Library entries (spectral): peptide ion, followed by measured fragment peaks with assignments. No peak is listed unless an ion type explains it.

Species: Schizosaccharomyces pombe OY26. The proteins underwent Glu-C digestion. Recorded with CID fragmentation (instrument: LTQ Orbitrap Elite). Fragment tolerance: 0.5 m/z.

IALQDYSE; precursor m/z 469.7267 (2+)
peak_mz 147.93, relInt 302, ann y1;
peak_mz 157.20, relInt 90, ann a2;
peak_mz 184.96, relInt 173, ann b2;
peak_mz 234.94, relInt 643, ann y2;
peak_mz 298.09, relInt 119, ann b3;
peak_mz 380.26, relInt 75, ann y3-H2O;
peak_mz 398.16, relInt 283, ann y3;
peak_mz 426.24, relInt 479, ann b4;
peak_mz 495.22, relInt 213, ann y4-H2O;
peak_mz 513.33, relInt 508, ann y4;
peak_mz 541.32, relInt 351, ann b5;
peak_mz 542.42, relInt 55, ann b5 13C;
peak_mz 641.25, relInt 63, ann y5;
peak_mz 704.36, relInt 999, ann b6;
peak_mz 773.35, relInt 284, ann b7-H2O;
peak_mz 774.54, relInt 106, ann b7-H2O 13C;
peak_mz 791.35, relInt 513, ann b7
Conf.: 0.99

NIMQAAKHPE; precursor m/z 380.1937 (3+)
peak_mz 200.10, relInt 141, ann a2;
peak_mz 211.05, relInt 21, ann b2-NH3;
peak_mz 228.12, relInt 44, ann b2;
peak_mz 245.07, relInt 98, ann y2;
peak_mz 390.73, relInt 76, ann y7²⁺;
peak_mz 456.37, relInt 999, ann y8²⁺;
peak_mz 512.93, relInt 78, ann y9²⁺
Conf.: 0.99